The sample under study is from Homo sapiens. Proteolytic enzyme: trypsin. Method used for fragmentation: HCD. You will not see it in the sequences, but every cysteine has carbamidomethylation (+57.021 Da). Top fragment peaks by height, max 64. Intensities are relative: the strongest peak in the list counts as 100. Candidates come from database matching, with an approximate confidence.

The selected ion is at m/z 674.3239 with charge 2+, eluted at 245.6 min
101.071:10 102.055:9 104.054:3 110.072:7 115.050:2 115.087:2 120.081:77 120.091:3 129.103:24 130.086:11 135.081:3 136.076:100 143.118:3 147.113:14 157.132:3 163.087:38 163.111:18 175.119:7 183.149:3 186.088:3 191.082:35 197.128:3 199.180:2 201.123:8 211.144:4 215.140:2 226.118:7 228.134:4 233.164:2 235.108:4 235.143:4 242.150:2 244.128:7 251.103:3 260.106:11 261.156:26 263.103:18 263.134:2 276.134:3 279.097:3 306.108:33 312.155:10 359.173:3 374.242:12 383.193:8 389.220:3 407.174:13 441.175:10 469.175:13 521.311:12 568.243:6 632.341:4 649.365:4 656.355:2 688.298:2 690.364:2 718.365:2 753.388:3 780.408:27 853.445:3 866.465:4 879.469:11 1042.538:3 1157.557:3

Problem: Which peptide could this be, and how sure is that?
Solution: (carb)-FDYVMQFLNK
ID confidence: secure

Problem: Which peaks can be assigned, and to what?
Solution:
- y1, 147.113
- y2, 261.156
- y3, 374.242
- y4, 521.311
- y5, 649.365
- y6, 780.408
- y7, 879.469
- y8, 1042.538
- y9, 1157.557
- b1, 191.082
- b2, 306.108
- b3, 469.175
- b4, 568.243
- y1-H2O, 129.103
- y1-NH3, 130.086
- y2-NH3, 244.128
- y5-NH3, 632.341
- a1, 163.087
- a3, 441.175
- LN internal, 228.134
- DY-CO internal, 251.103
- MQ internal, 260.106
- QF internal, 276.134
- DY internal, 279.097
- VMQ internal, 359.173
- QFL internal, 389.220
- MQF internal, 407.174
- immonium Q, 101.071
- immonium M, 104.054
- immonium F, 120.081
- immonium Y, 136.076

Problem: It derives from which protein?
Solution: Glutaminase kidney isoform, mitochondrial (GLS, O94925), residues 355 to 364.